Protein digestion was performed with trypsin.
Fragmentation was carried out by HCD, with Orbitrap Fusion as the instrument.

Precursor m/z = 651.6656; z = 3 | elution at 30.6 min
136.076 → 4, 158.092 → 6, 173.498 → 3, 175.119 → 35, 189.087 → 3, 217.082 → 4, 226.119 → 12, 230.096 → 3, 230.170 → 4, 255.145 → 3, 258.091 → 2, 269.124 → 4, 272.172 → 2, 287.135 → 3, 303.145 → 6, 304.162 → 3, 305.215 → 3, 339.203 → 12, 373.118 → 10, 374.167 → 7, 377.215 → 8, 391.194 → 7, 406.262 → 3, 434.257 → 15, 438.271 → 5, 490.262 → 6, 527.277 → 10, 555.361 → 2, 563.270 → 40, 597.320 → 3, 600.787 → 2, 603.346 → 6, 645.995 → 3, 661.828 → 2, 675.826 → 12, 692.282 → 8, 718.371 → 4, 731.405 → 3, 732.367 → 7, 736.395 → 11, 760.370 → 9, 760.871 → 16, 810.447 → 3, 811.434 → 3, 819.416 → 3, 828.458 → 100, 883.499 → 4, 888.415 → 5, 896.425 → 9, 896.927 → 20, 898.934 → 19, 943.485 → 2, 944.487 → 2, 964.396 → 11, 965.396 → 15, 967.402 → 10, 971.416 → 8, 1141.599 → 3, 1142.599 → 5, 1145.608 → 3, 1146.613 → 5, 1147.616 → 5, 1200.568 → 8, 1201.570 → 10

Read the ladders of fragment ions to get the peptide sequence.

The precursor appears at m/z 651.6656 with charge 3+; its neutral mass is 1951.975 Da.

y series, C-terminal residue first, counted from water plus a proton (19.018):
y1 175.119: +156.101 = R
y2 304.162: +129.043 = E
y3 391.194: +87.032 = S
y4 490.262: +99.068 = V
y5 603.346: +113.084 = L/I
y6 731.405: +128.059 = Q
y7 828.458: +97.053 = P
y8 943.485: +115.027 = D
y10 1200.568: +257.083 = perhaps C(+57.02) + P, or E + Q (order unknown)
From the end of the y ladder to the whole peptide (MH+): 752.41 = unidentified residues

The b ladder begins at 1.007 (a proton) and is read from the N-terminus:
b1 434.257: +433.250 = E with the terminal +304.21
b2 597.320: +163.063 = Y

Between the cleavages of b 597.320 and y 1200.568, by the precursor mass: 156.10 = R

That gives [+304.2071]-EYR{257.083}DPQLVSER; these steps do not settle the rest. L is written for L/I.

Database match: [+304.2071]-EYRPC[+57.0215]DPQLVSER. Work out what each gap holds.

- PC[+57.0215]: calculated 257.083, observed 257.083
The peptide's calculated mass is 1951.975 Da.

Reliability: 0.99
Interpreted peaks: imm Y at 136.076, y1-NH3 at 158.092, y1 at 175.119, int SE-CO at 189.087, int SE at 217.082, int PQ at 226.119, int PC[+57.0215]-CO at 230.096, int PC[+57.0215] at 258.091, y2-NH3 at 287.135, y2 at 304.162, intact tag at 305.215, int PQL at 339.203, int PC[+57.0215]D at 373.118, y3-NH3 at 374.167, b3++ at 377.215, y3 at 391.194, a1 at 406.262, b1 at 434.257, int PQLV at 438.271, y4 at 490.262, b6++ at 563.270, b2 at 597.320, y10++ at 600.787, y5 at 603.346, prec-NH3+++ at 645.995, b8++ at 675.826, y6 at 731.405, b9++ at 732.367, b3-NH3 at 736.395, y12++ at 760.370, y12++ iso1 at 760.871, y7-H2O at 810.447, y7-NH3 at 811.434, y7 at 828.458, y8 at 943.485, y8 iso1 at 944.487, y10 at 1200.568, y10 iso1 at 1201.570